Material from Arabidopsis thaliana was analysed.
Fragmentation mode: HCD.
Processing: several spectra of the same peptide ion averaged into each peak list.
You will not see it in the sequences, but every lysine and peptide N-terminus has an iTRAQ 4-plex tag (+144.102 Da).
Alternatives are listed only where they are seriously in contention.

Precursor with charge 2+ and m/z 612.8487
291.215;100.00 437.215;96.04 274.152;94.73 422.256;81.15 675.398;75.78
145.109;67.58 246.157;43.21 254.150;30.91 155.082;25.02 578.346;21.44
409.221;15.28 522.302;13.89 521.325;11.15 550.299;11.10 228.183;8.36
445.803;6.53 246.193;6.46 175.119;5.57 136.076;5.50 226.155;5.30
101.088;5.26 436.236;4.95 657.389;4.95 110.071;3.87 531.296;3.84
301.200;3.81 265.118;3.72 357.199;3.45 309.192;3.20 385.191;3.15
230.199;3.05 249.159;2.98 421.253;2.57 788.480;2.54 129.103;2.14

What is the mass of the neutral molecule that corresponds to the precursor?
It comes to 1223.683 Da, via (m/z − 1.00728) × 2.

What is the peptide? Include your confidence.
EYIPGVMK, probability 99%

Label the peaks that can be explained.
y1: 291.215
y2: 422.256
y3: 521.325
y4: 578.346
y5: 675.398
y6: 788.480
b1: 274.152
b2: 437.215
b3: 550.299
a1: 246.157
a2: 409.221
a3: 522.302
internal PG: 155.082
internal PGV: 254.150
internal PGVM: 385.191
Y immonium: 136.076
whole tag: 145.109

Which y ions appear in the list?
y1, y2, y3, y4, y5 and y6.

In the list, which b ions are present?
b1, b2 and b3.

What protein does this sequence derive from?
Elongation factor G, chloroplastic (CPEFG, Q9SI75), residues 623 to 630.